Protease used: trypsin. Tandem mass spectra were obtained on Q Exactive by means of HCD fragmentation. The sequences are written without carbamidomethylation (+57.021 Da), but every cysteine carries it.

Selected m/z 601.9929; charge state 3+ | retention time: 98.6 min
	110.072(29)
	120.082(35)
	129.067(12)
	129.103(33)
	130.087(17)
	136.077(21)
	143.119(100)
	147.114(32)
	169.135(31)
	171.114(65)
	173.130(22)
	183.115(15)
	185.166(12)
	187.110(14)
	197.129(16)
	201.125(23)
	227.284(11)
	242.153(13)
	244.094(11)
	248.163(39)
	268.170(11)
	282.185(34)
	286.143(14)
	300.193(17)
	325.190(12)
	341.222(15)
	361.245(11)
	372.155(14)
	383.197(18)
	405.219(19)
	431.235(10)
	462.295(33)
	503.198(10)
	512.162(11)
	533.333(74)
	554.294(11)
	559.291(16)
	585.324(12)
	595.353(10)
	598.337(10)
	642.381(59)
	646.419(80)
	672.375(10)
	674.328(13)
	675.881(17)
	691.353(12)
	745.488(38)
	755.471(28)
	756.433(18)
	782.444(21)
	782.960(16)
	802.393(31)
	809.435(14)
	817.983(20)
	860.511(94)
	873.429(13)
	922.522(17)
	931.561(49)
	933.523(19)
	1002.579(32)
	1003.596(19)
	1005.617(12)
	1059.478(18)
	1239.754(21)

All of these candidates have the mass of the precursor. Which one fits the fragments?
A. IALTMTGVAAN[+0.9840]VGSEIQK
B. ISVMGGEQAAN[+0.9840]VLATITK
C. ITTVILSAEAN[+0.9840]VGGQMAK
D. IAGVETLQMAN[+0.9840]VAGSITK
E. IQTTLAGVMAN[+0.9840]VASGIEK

Selected: B, ISVMGGEQAAN[+0.9840]VLATITK. The number of matched b and y ions is 1 for A, 16 for B, 1 for C, 6 for D and 2 for E.

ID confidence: very strong, 99%
Interpreted peaks:
- 129.103: y1-H2O
- 130.087: y1-NH3
- 147.114: y1
- 173.130: a2
- 183.115: b2-H2O
- 187.110: internal-SV
- 201.125: b2
- 244.094: internal-GGE
- 248.163: y2
- 282.185: b3-H2O
- 286.143: internal-AN[+0.9840]V
- 300.193: b3
- 361.245: y3
- 372.155: internal-GGEQ
- 431.235: b4
- 462.295: y4
- 533.333: y5
- 646.419: y6
- 674.328: b7
- 745.488: y7
- 802.393: b8
- 860.511: y8
- 873.429: b9
- 931.561: y9
- 1002.579: y10
- 1059.478: b11